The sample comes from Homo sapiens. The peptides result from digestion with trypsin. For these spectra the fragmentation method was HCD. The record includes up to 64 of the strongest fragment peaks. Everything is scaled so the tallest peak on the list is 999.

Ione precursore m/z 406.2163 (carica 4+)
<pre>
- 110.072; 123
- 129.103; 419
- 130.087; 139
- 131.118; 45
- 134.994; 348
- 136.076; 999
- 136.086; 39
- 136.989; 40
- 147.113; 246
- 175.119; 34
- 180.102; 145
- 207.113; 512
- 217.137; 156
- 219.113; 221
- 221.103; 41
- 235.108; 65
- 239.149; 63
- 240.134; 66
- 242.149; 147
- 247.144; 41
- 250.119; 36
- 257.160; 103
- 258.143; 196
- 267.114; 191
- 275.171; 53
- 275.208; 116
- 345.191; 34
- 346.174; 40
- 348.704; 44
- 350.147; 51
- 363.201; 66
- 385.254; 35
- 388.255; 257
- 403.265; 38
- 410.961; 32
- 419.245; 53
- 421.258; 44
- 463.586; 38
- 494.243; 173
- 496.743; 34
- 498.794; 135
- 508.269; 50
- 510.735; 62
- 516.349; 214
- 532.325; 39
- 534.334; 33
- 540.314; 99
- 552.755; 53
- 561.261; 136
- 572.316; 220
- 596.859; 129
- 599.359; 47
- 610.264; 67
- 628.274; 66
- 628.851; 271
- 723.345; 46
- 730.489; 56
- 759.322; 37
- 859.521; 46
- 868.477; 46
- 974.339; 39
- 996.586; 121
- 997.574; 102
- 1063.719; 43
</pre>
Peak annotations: 147.11 y1 +K, 275.21 y2 +K, 403.27 y3 +Q, 516.35 y4 +L, 730.49 y6 +TI, 859.52 y7 +E, 996.59 y8 +H, 498.79 y8^2, 572.32 y9^2 +M(ox), 628.85 y10^2 +L, 235.11 b2 +AY, 129.10 y1-18, 130.09 y1-17, 385.25 y3-18, 421.26 y7-18^2, 540.31 y9-64^2, 596.86 y10-64^2, 207.11 a2, 242.15 int. LQ, 257.16 int. QK, 110.07 imm(H), 136.08 imm(Y)
Candidate sequences:
* AYMLM(ox)HETILQKK (0.70)
* KAYMLM(ox)HETILQK (0.25)
Observed mass: 1620.836 Da